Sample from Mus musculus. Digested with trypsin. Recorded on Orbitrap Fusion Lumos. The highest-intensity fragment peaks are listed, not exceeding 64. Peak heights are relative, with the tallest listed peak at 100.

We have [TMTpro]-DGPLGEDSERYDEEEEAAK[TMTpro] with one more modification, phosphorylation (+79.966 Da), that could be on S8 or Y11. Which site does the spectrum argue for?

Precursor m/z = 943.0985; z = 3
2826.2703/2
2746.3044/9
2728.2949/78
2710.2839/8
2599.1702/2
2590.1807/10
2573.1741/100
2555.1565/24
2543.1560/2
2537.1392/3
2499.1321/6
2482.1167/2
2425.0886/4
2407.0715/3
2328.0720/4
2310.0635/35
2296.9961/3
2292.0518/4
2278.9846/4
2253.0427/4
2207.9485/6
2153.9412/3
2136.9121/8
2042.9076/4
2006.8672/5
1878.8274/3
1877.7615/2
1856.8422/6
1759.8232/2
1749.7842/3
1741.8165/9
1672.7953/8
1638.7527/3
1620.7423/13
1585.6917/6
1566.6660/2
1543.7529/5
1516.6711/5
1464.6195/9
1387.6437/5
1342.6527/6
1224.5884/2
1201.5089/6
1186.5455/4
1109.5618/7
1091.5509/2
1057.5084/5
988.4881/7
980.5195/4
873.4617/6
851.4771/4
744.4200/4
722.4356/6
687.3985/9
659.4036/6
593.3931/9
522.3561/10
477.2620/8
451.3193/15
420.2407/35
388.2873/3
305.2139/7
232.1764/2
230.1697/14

Checked against y9 at 1387.6437, y10 at 1543.7529 and y11 at 1672.7953: S8 fits, no fit for Y11. S8 carries the modification: [TMTpro]-DGPLGEDS[Phospho]ERYDEEEEAAK[TMTpro].

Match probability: 0.99
Assignments: 305.2139 [cleaved tag], 420.2407 [b1], 451.3193 [y1], 477.2620 [b2], 522.3561 [y2], 593.3931 [y3], 659.4036 [a4], 687.3985 [b4], 722.4356 [y4], 744.4200 [b5], 851.4771 [y5], 873.4617 [b6], 980.5195 [y6], 988.4881 [b7], 1057.5084 [b8-H3PO4], 1091.5509 [y7-H2O], 1109.5618 [y7], 1186.5455 [b9-H3PO4], 1224.5884 [y8], 1342.6527 [b10-H3PO4], 1387.6437 [y9], 1543.7529 [y10], 1585.6917 [b11-H2O], 1620.7423 [b12-H3PO4], 1672.7953 [y11], 1741.8165 [y12-H3PO4], 1749.7842 [b13-H3PO4], 1856.8422 [y13-H3PO4], 1878.8274 [b14-H3PO4], 2042.9076 [y15-H3PO4], 2136.9121 [b16-H3PO4], 2207.9485 [b17-H3PO4], 2253.0427 [y17-H3PO4], 2278.9846 [b18-H3PO4], 2310.0635 [y18-H3PO4]